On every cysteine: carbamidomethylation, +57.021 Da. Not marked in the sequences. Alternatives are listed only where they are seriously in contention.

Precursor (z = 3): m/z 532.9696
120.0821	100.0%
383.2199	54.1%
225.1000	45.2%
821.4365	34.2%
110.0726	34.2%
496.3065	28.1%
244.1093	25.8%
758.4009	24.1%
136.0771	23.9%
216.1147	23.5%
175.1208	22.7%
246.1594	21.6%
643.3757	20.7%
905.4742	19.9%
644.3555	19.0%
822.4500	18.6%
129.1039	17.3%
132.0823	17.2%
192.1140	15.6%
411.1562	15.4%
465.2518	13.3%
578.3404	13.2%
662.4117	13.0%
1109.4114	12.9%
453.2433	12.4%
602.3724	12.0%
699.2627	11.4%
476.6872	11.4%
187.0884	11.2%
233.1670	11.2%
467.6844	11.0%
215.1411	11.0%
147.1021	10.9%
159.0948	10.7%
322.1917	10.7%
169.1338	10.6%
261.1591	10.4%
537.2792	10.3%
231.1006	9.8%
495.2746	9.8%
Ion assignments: 175.1208: y1 +R, 822.4500: y6, 537.2792: y8(2+) +HN, 110.0726: imm. H, 136.0771: imm. Y
Best hit: IPVTIHNLEEYLR
P(correct): 35%
Precursor neutral mass: 1595.887 Da

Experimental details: In terms of species, the sample is from Homo sapiens. Experimental condition: strain: HK-2; material: cells; treatment: sodium oxalate. The sample was digested using trypsin. Acquired on Q Exactive with HCD.